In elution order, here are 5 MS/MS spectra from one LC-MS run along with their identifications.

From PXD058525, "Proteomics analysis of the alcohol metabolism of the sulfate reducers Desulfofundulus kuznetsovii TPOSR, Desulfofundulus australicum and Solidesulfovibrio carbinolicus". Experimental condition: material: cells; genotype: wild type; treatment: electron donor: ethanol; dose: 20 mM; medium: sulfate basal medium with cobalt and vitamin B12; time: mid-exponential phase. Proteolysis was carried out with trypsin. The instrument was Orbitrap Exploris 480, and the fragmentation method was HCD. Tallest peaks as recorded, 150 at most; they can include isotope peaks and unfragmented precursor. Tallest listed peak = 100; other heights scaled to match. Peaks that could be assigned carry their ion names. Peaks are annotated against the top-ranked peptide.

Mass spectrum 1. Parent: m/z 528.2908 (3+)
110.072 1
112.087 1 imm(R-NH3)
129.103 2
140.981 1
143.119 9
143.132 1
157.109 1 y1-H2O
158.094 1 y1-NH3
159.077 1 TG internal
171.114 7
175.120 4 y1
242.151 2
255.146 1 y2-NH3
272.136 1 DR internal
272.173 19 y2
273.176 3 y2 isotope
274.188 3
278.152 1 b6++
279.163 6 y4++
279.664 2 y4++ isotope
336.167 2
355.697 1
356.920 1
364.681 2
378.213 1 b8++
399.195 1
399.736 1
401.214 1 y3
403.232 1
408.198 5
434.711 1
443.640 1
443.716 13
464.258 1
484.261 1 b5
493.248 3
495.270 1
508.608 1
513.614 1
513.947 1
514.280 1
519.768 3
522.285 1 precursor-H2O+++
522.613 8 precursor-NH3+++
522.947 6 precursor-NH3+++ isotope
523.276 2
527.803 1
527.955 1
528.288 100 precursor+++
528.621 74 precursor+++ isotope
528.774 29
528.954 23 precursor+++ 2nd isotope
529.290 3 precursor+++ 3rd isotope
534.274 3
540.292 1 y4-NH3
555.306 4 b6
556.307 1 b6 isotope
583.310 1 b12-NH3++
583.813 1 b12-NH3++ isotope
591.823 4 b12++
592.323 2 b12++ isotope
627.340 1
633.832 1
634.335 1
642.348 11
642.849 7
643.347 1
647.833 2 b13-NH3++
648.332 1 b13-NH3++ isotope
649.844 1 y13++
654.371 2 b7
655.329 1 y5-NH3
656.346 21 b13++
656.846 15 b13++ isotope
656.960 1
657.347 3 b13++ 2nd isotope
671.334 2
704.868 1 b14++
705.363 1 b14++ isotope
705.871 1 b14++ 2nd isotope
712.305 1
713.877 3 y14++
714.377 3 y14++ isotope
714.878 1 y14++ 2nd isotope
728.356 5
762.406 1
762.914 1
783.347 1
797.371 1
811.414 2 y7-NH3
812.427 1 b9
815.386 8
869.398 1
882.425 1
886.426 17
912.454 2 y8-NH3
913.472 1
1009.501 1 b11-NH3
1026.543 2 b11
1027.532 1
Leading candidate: RQGAAAVTGVDREPR
Confidence in the match: confident
Bond coverage: 11 of 14
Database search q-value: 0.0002
Probably mixed in: AVASGHMEVR, 2+, precursor 528.77. Ions: b2 (171.114); b3 (242.151); y2 (274.188); y3 (403.232); y4 (534.274); y5 (671.334); y6 (728.356); b8 (783.347); y7 (815.386); y8 (886.426)

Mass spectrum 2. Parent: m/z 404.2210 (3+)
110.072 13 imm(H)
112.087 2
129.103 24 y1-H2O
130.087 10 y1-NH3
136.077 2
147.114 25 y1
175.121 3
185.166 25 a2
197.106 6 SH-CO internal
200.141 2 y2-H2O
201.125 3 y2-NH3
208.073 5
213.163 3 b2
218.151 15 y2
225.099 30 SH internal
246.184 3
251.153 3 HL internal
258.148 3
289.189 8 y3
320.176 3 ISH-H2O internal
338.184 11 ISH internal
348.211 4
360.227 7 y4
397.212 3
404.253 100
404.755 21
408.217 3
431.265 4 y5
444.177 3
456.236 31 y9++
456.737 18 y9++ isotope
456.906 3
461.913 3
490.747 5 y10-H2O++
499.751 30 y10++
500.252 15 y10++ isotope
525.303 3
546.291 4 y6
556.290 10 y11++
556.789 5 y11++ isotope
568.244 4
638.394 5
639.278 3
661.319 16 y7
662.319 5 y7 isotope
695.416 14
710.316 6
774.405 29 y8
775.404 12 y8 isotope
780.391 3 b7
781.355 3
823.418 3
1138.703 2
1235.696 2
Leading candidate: VISHLDDAAAAK
Confidence in the match: confident
Bond coverage: 11 of 11
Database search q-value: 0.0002

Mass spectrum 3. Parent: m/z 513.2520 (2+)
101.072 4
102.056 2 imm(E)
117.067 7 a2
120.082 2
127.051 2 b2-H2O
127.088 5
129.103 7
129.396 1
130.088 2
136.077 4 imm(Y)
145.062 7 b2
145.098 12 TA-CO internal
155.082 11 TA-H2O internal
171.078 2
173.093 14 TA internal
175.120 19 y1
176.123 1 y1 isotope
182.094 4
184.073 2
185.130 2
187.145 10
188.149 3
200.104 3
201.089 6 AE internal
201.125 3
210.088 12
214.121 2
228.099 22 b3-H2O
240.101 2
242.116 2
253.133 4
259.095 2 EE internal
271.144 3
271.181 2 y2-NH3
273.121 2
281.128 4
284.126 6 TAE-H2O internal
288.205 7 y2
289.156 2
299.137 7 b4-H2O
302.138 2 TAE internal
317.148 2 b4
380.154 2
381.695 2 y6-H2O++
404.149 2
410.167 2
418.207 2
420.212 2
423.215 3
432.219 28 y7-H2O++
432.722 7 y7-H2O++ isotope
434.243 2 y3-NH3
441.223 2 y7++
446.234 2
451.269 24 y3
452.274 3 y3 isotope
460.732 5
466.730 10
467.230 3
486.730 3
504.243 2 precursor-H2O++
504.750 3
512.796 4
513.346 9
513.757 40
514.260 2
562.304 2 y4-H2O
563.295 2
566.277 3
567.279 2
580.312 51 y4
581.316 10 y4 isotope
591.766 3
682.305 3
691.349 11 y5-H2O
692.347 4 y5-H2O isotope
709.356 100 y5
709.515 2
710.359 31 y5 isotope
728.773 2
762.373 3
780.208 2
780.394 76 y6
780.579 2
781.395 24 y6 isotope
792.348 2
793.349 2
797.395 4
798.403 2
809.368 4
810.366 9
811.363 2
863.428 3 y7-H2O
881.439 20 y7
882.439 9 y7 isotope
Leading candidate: GSTAEEYLR
Confidence in the match: confident
Bond coverage: 7 of 8
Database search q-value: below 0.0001

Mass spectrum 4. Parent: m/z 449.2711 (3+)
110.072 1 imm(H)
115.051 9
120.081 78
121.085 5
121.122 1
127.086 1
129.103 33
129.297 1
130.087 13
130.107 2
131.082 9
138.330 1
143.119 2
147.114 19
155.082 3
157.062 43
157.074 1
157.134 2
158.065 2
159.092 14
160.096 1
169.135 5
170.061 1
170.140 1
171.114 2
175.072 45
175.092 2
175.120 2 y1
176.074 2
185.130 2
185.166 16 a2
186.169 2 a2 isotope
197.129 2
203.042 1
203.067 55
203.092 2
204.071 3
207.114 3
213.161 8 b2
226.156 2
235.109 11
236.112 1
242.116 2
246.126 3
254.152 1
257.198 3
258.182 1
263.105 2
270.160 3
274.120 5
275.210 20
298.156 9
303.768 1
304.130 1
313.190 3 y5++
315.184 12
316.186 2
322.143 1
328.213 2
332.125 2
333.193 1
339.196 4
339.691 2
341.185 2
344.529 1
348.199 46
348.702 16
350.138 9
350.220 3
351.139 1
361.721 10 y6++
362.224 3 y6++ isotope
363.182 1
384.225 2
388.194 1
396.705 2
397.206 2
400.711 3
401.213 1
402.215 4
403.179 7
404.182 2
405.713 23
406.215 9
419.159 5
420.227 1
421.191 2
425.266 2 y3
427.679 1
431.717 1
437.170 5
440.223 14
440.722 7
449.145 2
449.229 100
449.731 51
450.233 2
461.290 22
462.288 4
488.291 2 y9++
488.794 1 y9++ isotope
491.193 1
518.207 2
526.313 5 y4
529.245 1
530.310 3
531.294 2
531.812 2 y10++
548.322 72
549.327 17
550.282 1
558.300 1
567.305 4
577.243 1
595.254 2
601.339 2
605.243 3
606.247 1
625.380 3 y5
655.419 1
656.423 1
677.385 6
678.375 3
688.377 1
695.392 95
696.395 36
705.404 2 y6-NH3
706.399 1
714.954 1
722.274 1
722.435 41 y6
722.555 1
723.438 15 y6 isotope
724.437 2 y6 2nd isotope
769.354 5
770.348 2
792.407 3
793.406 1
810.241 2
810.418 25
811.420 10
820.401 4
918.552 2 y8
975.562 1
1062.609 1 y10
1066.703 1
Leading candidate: VLASGPVPVTHLR
Confidence in the match: fairly confident
Bond coverage: 9 of 12
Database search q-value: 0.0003

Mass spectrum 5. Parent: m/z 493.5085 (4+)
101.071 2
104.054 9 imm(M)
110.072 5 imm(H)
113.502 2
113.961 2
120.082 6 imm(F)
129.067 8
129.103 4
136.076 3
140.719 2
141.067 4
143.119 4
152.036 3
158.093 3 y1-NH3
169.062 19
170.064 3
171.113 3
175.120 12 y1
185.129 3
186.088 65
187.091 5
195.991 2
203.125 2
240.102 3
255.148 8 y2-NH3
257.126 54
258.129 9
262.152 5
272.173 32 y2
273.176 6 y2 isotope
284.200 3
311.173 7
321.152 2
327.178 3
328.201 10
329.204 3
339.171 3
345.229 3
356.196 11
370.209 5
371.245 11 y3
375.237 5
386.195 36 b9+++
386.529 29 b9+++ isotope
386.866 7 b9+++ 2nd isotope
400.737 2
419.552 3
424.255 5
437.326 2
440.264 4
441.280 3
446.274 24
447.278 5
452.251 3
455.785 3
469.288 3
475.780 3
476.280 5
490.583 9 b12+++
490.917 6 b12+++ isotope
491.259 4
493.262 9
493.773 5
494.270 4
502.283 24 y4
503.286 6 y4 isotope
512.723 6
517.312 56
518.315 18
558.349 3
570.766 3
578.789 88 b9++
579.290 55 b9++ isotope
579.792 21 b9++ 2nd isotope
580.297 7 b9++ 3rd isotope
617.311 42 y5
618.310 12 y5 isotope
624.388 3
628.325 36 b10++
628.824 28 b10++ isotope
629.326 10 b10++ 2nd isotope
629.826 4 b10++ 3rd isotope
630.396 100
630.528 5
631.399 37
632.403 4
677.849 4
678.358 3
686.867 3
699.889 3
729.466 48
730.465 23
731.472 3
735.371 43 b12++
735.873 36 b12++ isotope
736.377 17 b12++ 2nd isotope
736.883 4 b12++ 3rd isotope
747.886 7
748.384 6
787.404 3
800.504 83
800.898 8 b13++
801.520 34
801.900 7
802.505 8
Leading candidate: FREAFHRPDVVDMVPR
Confidence in the match: fairly confident
Bond coverage: 7 of 15
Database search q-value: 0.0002
Probably mixed in: GQAVLAALSR, 2+, precursor 493.30. Ions: b2 (186.088); b3 (257.126); y2 (262.152); b4 (356.196); y3 (375.237); y4 (446.274); y5 (517.312); y6 (630.396); y7 (729.466); y8 (800.504)